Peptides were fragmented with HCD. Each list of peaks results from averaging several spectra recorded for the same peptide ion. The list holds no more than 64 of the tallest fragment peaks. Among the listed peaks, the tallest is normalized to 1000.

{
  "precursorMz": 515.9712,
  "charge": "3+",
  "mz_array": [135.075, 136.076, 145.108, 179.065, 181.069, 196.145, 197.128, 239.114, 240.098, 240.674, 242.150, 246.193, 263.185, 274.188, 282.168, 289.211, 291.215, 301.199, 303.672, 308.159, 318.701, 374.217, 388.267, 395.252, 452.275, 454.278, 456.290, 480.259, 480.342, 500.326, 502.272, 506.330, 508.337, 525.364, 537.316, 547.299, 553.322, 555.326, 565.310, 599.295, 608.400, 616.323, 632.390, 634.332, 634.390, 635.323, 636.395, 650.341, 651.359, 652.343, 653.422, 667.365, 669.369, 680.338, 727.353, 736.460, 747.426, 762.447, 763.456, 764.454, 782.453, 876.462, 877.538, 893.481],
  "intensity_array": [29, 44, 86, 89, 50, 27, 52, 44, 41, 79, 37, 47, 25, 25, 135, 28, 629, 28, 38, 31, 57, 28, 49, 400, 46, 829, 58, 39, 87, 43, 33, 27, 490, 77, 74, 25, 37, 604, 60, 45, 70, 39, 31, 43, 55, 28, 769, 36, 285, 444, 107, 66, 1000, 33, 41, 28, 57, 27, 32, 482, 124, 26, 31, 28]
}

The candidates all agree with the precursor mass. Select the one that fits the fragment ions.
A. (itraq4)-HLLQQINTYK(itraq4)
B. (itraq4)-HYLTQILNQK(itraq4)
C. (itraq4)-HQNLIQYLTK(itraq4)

(itraq4)-HLLQQINTYK(itraq4) (A).

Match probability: 0.99
Labelled peaks: {"y4": 669.369, "y2": 454.278, "b4": 636.395, "y1": 291.215, "y3": 555.326, "b3": 508.337, "b5": 764.454, "y4-NH3": 652.343, "b2": 395.252, "y4-H2O": 651.359, "b1": 282.168, "y5": 782.453, "a3": 480.342, "tag ion": 145.108, "y3-H2O": 537.316, "a4": 608.400, "b5-NH3": 747.426, "b4^2": 318.701, "Imm-Y": 136.076, "internal LQ": 242.150, "b6": 877.538, "y6-NH3": 893.481, "a5": 736.460, "b5-NH3^2": 374.217, "y1-NH3": 274.188}